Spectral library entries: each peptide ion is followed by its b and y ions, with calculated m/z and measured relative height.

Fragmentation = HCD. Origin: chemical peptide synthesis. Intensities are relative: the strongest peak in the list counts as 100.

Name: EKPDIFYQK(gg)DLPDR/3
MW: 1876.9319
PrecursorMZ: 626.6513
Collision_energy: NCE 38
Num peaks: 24
175.119 56 y1
194.103 3 y3++
258.145 6 b2
290.146 7 y2
387.199 90 y3
429.227 1 y6++
470.225 3 b4
493.257 1 y7++
500.283 100 y4
574.788 1 y8++
583.309 6 b5
615.310 61 y5
648.323 2 y9++
730.377 3 b6
746.378 2 b11++
762.378 3 y11++
857.448 37 y6
893.440 1 b7
985.506 25 y7
1021.499 1 b8
1148.569 31 y8
1295.638 23 y9
1408.722 5 y10
1523.749 4 y11

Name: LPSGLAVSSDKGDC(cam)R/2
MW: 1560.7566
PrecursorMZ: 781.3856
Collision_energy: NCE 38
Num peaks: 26
175.119 10 y1
211.144 11 b2
298.176 3 b3
335.150 100 y2
355.198 30 b4
450.177 2 y3
462.696 3 y8++
468.282 5 b5
507.198 8 y4
512.230 2 y9++
539.319 6 b6
547.748 4 y10++
632.801 2 y12++
635.293 50 y5
676.317 5 y13++
724.844 14 y14++
750.320 6 y6
837.352 15 y7
924.384 54 y8
1023.452 35 y9
1094.490 45 y10
1207.574 7 y11
1227.622 2 b13
1264.595 10 y12
1351.627 23 y13
1448.680 4 y14

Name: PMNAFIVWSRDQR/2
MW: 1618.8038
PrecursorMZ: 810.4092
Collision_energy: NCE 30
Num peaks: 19
175.119 8 y1
229.101 3 b2
303.178 100 y2
343.143 7 b3
414.181 8 b4
418.204 2 y3
561.249 7 b5
661.338 2 y5
674.333 3 b6
696.363 4 y11++
761.883 4 y12++
773.401 3 b7
847.417 3 y6
946.485 4 y7
1059.569 2 y8
1202.614 1 b10
1206.638 2 y9
1317.641 73 b11
1445.699 4 b12

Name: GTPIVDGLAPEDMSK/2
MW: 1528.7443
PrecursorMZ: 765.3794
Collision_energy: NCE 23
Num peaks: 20
147.113 1 y1
234.145 3 y2
256.129 3 b3
365.185 2 y3
369.213 9 b4
468.282 11 b5
480.212 2 y4
583.309 4 b6
640.330 1 b7
686.345 100 y13++
706.308 32 y6
753.414 7 b8
777.345 25 y7
824.451 8 b9
890.429 5 y8
947.450 16 y9
1062.477 28 y10
1161.546 19 y11
1274.630 2 y12
1371.682 2 y13

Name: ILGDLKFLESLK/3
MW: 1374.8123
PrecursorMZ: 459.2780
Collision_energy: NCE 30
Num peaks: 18
147.113 23 y1
227.175 19 b2
260.197 7 y2
347.229 21 y3
399.224 9 b4
432.763 17 y7++
476.271 13 y4
489.305 40 y8++
546.819 8 y9++
575.329 100 y10++
589.356 22 y5
631.871 99 y11++
736.424 76 y6
787.471 1 b7
864.519 27 y7
977.603 7 y8
1116.630 2 b10
1149.651 3 y10

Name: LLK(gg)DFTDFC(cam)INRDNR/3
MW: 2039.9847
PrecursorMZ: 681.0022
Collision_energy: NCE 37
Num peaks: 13
175.119 22 y1
227.175 8 b2
289.162 100 y2
404.189 6 y3
469.313 15 b3
474.227 3 y7++
547.762 38 y8++
605.275 6 y9++
655.799 8 y10++
729.333 34 y11++
786.847 36 y12++
907.916 14 y13++
964.458 4 y14++